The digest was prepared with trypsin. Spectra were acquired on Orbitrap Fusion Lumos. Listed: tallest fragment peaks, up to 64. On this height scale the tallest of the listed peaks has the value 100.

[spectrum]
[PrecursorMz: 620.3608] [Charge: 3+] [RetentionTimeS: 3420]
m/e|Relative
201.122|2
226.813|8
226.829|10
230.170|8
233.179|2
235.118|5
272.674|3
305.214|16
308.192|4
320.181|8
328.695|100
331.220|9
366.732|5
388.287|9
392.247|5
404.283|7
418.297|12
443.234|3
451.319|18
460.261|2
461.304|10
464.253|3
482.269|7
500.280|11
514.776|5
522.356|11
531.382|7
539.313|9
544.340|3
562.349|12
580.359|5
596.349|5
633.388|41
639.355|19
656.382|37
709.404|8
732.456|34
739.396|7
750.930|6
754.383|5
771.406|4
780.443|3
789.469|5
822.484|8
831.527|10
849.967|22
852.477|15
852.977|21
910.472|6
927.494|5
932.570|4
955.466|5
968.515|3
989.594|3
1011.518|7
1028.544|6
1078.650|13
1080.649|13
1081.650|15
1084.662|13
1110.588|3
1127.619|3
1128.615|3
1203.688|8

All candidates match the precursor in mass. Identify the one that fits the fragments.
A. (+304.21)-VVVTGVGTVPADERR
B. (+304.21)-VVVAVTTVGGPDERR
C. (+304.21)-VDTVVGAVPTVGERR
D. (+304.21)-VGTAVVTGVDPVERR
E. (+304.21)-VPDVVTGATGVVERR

The answer is (+304.21)-VGTAVVTGVDPVERR, option D. Matched b and y ions per candidate: 3 for A, 4 for B, 3 for C, 19 for D and 3 for E.

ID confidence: 99%
Peak annotations: 328.70 (y5++); 633.39 (b4); 656.38 (y5); 732.46 (b5); 639.36 (y5-NH3); 305.21 (cleaved tag); 562.35 (b3); 461.30 (b2); 831.53 (b6); 331.22 (y2); 320.18 (y5-NH3++); 1203.69 (b10); 404.28 (b1); 482.27 (internal-PVER); 1011.52 (y9-NH3); 910.47 (y8-NH3); 1028.54 (y9); 927.49 (y8); 514.78 (y9++); 754.38 (y6-NH3); 771.41 (y6); 932.57 (b7); 544.34 (b3-H2O); 1128.62 (y10 iso1); 1110.59 (y10-NH3); 1127.62 (y10); 443.23 (y3-NH3); 464.25 (y8++); 989.59 (b8); 201.12 (internal-VT); 460.26 (y3)